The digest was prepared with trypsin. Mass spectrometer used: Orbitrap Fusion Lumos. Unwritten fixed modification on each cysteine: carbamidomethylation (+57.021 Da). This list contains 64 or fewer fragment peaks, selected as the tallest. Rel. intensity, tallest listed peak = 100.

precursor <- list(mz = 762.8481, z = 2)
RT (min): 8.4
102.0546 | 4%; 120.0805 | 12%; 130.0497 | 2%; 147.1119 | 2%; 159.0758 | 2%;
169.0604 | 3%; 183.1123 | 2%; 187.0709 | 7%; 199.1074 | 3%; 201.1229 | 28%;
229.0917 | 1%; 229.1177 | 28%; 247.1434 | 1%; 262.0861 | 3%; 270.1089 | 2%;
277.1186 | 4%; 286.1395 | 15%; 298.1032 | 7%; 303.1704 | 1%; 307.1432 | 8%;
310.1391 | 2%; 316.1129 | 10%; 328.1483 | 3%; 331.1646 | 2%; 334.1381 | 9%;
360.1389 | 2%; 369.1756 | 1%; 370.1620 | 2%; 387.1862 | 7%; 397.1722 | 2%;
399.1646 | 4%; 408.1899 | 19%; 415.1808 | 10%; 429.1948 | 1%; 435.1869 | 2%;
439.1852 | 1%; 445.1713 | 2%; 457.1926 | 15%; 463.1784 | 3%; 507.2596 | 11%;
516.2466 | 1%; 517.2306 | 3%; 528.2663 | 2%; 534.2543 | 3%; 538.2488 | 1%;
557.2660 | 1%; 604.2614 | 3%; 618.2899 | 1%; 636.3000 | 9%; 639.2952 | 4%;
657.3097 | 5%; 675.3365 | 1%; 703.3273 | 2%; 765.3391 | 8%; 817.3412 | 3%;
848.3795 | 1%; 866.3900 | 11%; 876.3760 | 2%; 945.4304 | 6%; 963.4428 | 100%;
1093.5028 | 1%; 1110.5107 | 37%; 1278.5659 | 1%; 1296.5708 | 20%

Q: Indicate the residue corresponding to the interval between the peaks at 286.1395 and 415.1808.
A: The step is 129.0413; glutamate (E) has residue mass 129.0426 and matches it.

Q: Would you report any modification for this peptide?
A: No.

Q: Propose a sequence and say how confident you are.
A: VEGEFPTEEVTCK (confidence 99%)

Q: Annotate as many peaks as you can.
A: 147.1119 (y1+), 307.1432 (y2+), 408.1899 (y3+), 507.2596 (y4+), 636.3000 (y5+), 765.3391 (y6+), 866.3900 (y7+), 963.4428 (y8+), 1110.5107 (y9+), 1296.5708 (y11+), 229.1177 (b2+), 286.1395 (b3+), 415.1808 (b4+), 618.2899 (y5-H2O+), 848.3795 (y7-H2O+), 945.4304 (y8-H2O+), 1278.5659 (y11-H2O+), 397.1722 (b4-H2O+), 201.1229 (a2+), 387.1862 (a4+), 159.0758 (int. EG-CO), 169.0604 (int. EG-H2O), 187.0709 (int. EG), 199.1074 (int. PT), 262.0861 (int. TC), 277.1186 (int. EF), 298.1032 (int. EGE-H2O), 310.1391 (int. PTE-H2O), 316.1129 (int. EGE), 328.1483 (int. PTE), 334.1381 (int. GEF), 360.1389 (int. TEE), 457.1926 (int. PTEE), 463.1784 (int. EGEF), 657.3097 (int. PTEEVT), 102.0546 (imm(E)), 120.0805 (imm(F))

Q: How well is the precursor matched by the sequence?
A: Using the theoretical m/z of 762.8480, one obtains an error of +0.2 ppm.